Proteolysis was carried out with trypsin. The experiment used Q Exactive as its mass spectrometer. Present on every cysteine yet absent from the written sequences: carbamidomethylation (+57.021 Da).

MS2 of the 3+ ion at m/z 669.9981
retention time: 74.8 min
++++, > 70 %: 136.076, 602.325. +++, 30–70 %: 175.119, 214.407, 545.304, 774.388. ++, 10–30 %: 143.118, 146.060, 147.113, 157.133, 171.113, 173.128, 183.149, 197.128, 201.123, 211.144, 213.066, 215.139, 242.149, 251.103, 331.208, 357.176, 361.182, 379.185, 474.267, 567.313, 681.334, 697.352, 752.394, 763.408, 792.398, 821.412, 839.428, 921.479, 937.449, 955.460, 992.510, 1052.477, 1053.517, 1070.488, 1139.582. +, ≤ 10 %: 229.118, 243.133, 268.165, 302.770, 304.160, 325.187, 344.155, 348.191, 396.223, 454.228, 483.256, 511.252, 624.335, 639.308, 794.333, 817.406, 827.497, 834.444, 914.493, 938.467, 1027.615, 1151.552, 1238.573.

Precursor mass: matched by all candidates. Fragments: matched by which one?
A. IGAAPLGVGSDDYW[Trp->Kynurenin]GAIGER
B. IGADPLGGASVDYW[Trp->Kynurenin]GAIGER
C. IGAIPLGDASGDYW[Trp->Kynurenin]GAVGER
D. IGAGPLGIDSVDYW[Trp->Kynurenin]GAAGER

Option B. Matching b and y ions: 12 for A, 18 for B, 5 for C and 6 for D.

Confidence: probable, 90%
Explained peaks: 175.119 y1, 304.160 y2, 361.182 y3, 474.267 y4, 545.304 y5, 602.325 y6, 792.398 y7, 955.460 y8, 1070.488 y9, 171.113 b2, 242.149 b3, 357.176 b4, 454.228 b5, 567.313 b6, 624.335 b7, 752.394 b9, 839.428 b10, 1053.517 b12, 344.155 y3-NH3, 774.388 y7-H2O, 937.449 y8-H2O, 1052.477 y9-H2O, 1151.552 y10-H2O, 1238.573 y11-H2O, 817.406 y16-H2O++, 821.412 b10-H2O, 143.118 a2, 183.149 int PL-CO, 211.144 int PL, 268.165 int PLG, 325.187 int PLGG, 396.223 int PLGGA, 483.256 int PLGGAS, 136.076 immonium Y